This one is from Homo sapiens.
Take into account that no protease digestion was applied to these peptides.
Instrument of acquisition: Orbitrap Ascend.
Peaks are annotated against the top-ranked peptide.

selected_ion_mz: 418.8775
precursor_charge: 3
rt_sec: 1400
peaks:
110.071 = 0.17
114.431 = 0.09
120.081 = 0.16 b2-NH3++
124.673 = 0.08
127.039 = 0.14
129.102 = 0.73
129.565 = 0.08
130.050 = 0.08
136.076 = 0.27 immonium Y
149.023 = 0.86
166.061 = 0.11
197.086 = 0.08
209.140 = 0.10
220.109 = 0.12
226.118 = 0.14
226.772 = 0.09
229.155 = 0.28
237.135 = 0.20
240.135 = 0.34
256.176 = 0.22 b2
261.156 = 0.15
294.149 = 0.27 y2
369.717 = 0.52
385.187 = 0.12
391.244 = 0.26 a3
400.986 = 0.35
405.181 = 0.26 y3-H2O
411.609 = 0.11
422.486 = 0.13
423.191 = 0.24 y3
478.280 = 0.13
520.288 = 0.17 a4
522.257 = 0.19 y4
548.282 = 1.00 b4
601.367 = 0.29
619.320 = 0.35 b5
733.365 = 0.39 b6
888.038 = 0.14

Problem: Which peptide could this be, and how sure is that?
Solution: RVYEANVEKM[+15.9949]
Est. probability: 99%

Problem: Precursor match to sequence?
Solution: We calculate m/z 418.8764, so the error is +2.6 ppm.

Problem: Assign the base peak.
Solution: For m/z 548.282, the assignment is b4: the first 4 residues (RVYE), charge 1+.